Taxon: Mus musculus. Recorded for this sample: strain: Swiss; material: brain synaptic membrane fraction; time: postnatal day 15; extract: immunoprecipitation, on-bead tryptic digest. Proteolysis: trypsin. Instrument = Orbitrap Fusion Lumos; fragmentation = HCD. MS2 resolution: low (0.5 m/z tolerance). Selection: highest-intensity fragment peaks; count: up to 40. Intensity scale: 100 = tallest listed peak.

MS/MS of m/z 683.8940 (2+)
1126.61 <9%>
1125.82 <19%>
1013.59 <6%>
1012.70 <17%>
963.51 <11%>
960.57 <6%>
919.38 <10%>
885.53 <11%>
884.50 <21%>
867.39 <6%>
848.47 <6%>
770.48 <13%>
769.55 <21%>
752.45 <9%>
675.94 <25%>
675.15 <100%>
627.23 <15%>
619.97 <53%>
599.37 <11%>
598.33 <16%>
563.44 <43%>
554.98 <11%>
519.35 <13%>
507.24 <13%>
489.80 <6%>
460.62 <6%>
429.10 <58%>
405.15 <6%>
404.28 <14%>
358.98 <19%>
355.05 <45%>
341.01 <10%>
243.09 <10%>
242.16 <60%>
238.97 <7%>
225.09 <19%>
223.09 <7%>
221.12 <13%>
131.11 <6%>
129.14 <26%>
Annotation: y3 (404.28), y4 (519.35), y6 (769.55), y7 (884.50), y8 (1012.70), y9 (1125.82), y9²⁺ (563.44), b2 (242.16), b5 (598.33), b7 (848.47), b8 (963.51), y1-H2O (129.14), y6-NH3 (752.45), y7-NH3 (867.39), b2-NH3 (225.09), parent-H2O²⁺ (675.15), y6 M+1 (770.48), y7 M+1 (885.53), y8 M+1 (1013.59)
Putative peptide: IQLKDHIDRTK (confidence 0.99)
Modifications: none
Calculated mass: 1365.7728 Da
Mass error: +0.4 ppm
Backbone bonds with an ion: 6 of 10
From protein: Traf2 and NCK-interacting protein kinase (Tnik, P83510)
Position in protein: 300-310
Observed mass: 1365.773 Da
Stretches of unproven order: I1-Q2, H6-I7, R9-K11